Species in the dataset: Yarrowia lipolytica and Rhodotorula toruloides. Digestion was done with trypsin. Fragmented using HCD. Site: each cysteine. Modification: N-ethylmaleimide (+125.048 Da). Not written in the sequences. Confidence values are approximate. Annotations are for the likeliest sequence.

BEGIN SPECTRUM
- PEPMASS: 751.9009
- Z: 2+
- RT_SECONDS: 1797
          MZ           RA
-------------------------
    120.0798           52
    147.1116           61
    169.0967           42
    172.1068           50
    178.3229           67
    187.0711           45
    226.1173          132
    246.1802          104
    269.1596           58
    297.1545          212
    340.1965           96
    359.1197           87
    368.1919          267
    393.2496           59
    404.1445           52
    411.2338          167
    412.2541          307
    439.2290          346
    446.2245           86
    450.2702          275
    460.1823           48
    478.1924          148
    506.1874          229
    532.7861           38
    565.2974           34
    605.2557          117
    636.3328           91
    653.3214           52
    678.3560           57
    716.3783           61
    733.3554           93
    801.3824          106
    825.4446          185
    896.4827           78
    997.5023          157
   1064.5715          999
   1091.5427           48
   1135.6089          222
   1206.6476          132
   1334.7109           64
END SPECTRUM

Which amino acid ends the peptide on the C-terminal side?
Lysine (K).

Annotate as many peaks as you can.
{"147.1116": "y1", "169.0967": "b2", "226.1173": "b3", "269.1596": "a4", "297.1545": "b4", "340.1965": "a5", "368.1919": "b5", "411.2338": "a6", "412.2541": "y4", "439.2290": "b6", "532.7861": "y12²⁺", "678.3560": "b9", "716.3783": "y17²⁺", "825.4446": "y9", "896.4827": "y10", "1064.5715": "y12", "1091.5427": "b14", "1135.6089": "y13", "1206.6476": "y14", "1334.7109": "y16"}

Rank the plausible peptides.
  APGAAAPAAPSASAPPAK 99%

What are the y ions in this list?
y1, y4, y9, y10, y12, y13, y14, y16 and y17.